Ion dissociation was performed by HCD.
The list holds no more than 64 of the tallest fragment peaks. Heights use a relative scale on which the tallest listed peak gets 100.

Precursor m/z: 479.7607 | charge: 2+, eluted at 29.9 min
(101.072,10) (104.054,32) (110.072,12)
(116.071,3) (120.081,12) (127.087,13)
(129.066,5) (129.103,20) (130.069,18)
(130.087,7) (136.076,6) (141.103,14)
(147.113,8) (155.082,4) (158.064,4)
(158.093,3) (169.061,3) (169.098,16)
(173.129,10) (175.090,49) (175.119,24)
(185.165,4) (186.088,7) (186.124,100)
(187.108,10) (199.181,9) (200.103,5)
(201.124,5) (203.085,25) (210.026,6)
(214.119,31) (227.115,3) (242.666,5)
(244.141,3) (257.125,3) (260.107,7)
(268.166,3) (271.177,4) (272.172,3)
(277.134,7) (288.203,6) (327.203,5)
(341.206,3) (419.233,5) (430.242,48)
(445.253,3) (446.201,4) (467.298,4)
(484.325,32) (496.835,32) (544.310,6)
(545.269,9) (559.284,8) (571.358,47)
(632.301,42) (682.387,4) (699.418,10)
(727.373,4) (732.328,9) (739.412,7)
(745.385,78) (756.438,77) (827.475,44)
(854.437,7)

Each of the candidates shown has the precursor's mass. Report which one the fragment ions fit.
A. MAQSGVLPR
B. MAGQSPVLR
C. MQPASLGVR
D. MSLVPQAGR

B, that is, MAGQSPVLR.

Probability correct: 0.99
Assigned peaks: y1 at 175.119 | y2 at 288.203 | y4 at 484.325 | y4^2+ at 242.666 | y5 at 571.358 | y6 at 699.418 | y7 at 756.438 | y8 at 827.475 | b2 at 203.085 | b3 at 260.107 | y1-NH3 at 158.093 | y2-NH3 at 271.177 | y4-NH3 at 467.298 | y6-NH3 at 682.387 | y6-H2O^2+ at 341.206 | y7-NH3 at 739.412 | a2 at 175.090 | internal AGQ at 257.125 | imm(Q) at 101.072 | imm(M) at 104.054